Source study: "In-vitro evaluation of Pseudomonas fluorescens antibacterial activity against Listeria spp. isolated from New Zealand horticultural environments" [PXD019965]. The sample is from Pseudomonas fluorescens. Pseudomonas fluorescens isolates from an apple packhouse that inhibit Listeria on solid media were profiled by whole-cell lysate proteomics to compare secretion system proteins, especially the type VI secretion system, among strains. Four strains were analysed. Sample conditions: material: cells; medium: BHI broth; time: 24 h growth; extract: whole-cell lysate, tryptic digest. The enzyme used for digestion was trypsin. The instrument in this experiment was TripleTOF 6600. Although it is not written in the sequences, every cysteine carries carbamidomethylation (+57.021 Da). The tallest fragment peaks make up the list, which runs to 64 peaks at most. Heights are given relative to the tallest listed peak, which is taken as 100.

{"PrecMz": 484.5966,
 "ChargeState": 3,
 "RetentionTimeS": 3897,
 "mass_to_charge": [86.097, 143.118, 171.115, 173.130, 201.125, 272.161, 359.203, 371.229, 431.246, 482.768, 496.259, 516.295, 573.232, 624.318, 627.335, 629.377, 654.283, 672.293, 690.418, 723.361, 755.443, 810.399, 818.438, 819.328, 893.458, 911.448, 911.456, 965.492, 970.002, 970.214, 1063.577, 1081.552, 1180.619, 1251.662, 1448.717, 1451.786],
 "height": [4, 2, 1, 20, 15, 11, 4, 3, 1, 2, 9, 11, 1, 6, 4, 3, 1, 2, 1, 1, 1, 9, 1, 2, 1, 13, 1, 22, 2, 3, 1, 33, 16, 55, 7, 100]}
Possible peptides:
1. SLAVGLTWQHPSR [99%]
Modified residues: none | Elemental formula: C65H102N20O18 | Theoretical neutral mass: 1450.7681 Da | Precursor error: -0.1 ppm | Share of listed intensity explained: 54% | Measured neutral mass: 1450.768 Da | Residues whose order the peaks leave open: S1-L2, G5-L6, P11-R13
Assignments:
86.10: L/I immonium
173.13: a2
201.13: b2
272.16: b3
359.20: y3
371.23: b4
496.26: y4
624.32: y5
810.40: y6
911.45: y7
1081.55: y9
1180.62: y10
1251.66: y11